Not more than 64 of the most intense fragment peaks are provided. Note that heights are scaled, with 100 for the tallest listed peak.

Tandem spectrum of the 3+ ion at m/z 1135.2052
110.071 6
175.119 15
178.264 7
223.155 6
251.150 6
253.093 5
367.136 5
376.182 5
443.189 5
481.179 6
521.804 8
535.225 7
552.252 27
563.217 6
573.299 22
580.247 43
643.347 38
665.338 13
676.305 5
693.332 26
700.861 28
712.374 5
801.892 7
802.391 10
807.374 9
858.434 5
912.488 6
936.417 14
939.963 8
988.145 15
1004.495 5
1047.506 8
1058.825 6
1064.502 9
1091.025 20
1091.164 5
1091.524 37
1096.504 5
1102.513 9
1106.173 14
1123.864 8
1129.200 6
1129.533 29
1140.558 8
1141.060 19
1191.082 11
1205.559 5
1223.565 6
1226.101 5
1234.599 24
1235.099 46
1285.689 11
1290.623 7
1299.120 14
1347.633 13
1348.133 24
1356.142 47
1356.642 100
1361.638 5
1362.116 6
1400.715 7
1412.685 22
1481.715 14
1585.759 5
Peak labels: 175.119 [y1 +R]; 573.299 [y5]; 521.804 [y9 2+]; 1285.689 [y11 +NE]; 643.347 [y11 2+]; 1400.715 [y12 +D]; 700.861 [y12 2+]; 801.892 [y14 2+ +SD]; 858.434 [y15 2+ +L]; 939.963 [y16 2+ +Y]; 1047.506 [y18 2+ +SQ]; 1091.025 [y19 2+ +S]; 1140.558 [y20 2+ +V]; 1191.082 [y21 2+ +T]; 1234.599 [y22 2+ +S]; 1299.120 [y23 2+ +E]; 1356.142 [y24 2+ +N]; 1412.685 [y25 2+ +I]; 443.189 [b4]; 580.247 [b5 +H]; 693.332 [b6 +I]; 807.374 [b7 +N]; 936.417 [b8 +E]; 1223.565 [b11 +STV]; 712.374 [y6-NH3]; 912.488 [y8-NH3]; 1585.759 [y14-NH3]; 1347.633 [y24-NH3 2+]; 563.217 [b5-NH3]; 676.305 [b6-NH3]; 1205.559 [b11-H2O]; 552.252 [a5]; 665.338 [a6]; 1129.200 [prec-H2O 3+]; 1129.533 [prec-NH3 3+]; 223.155 [internal HI-CO]; 251.150 [internal HI]; 253.093 [internal DH]; 367.136 [internal NDH]; 481.179 [internal NNDH]; 110.071 [imm(H)]; 802.391 [y14 2+ 13C]; 1091.524 [y19 2+ 13C]; 1141.060 [y20 2+ 13C]; 1235.099 [y22 2+ 13C]; 1348.133 [y24-NH3 2+ 13C]; 1356.642 [y24 2+ 13C]
Call: VNNDHINESTVSSQYLSDDNELSLRPATER, 99%
Mods: none
Precursor neutral mass: 3402.594 Da
Order taken from the database: V1-D4, S13-Q14, S17-D18, N20-E21, L22-R25, P26-E29

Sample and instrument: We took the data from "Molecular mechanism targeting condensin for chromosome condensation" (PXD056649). organism=Saccharomyces cerevisiae. The peptides result from digestion with trypsin. The instrument in this experiment was Orbitrap Fusion Lumos.